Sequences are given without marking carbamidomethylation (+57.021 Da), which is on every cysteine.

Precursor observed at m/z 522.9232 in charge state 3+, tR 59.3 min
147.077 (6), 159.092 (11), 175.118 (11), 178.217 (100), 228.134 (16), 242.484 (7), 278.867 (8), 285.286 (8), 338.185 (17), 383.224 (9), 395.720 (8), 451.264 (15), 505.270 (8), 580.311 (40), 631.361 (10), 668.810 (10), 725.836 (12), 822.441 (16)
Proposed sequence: VQDTDWK[GG]ELYR (prob. 99%)
Elemental formula: C69H103N19O23
Calculated mass: 1565.7474 Da
Precursor mass error: +0.2 ppm
Bonds covered: 6 of 10
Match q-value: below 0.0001
Taxon: Homo sapiens
Order taken from the database: V1-Q2, D3-W6
Peak identities: 580.311 is y4, 338.185 is y2, 228.134 is b2, 822.441 is y5, 451.264 is y3, 725.836 is y10-NH3^2, 175.118 is y1, 159.092 is imm. W

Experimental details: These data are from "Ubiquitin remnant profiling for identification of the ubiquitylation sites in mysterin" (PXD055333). Organism: Homo sapiens. Recorded for this sample: strain: HEK293T; material: cells; genotype: mysterin wild type overexpression; extract: K-ε-GG ubiquitin remnant peptide enrichment. Digestion protease: trypsin. These are HCD spectra acquired on Orbitrap Fusion Lumos.